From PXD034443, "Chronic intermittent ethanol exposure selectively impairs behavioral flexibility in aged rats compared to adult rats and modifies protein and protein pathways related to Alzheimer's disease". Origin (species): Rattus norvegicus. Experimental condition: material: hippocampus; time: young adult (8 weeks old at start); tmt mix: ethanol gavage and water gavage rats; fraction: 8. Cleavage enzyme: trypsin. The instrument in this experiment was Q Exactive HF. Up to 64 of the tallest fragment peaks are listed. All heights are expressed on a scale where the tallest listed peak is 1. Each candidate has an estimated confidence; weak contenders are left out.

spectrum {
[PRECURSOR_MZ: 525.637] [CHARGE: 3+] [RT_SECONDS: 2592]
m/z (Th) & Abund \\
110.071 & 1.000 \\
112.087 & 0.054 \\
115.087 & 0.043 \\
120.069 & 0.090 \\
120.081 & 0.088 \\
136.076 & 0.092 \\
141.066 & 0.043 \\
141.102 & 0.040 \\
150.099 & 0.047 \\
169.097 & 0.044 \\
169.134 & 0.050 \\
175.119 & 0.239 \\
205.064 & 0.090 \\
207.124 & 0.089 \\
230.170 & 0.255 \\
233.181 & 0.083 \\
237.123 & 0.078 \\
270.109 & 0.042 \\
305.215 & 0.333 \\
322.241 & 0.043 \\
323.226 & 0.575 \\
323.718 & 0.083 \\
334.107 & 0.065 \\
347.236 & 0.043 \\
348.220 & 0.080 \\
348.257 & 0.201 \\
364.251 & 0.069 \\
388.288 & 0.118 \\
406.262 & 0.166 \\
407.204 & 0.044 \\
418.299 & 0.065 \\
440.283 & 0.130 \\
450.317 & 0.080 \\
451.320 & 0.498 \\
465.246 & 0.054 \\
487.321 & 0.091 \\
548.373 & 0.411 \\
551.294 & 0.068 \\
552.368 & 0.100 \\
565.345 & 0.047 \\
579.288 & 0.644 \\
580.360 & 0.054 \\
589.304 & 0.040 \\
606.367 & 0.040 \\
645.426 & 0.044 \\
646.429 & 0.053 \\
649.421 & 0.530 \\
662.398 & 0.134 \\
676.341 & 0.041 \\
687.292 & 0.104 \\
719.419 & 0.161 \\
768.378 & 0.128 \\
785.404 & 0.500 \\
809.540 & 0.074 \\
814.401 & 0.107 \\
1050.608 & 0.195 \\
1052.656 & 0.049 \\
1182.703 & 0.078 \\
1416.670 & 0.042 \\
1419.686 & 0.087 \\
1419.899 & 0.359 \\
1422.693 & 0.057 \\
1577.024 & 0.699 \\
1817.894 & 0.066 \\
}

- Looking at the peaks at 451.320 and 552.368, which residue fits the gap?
  It works out to 101.048, which fits threonine (T) (residue mass 101.048).

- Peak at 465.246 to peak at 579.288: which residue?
  The match is asparagine (N): gap 114.042, residue mass 114.043.

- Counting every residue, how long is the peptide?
  8 residues.

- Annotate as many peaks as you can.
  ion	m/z
y1 +K(tmtpro)	451.320
y2 +T	552.368
y3 +P	649.421
b1 +(tmtpro)-C(cam)	465.246
b2 +N	579.288
b3 +P	676.341
b4 2+ +H	407.204
a2	551.294
imm. H	110.071
cleaved tag	305.215

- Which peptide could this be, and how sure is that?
  (tmtpro)-C(cam)NPHLPTK(tmtpro)
Match probability: 99%
Other contenders: -

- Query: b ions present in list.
  b1, b2, b3 and b4.

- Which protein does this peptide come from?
  Serine incorporator 2 (Serinc2, Q4FZV1), residues 404 to 411.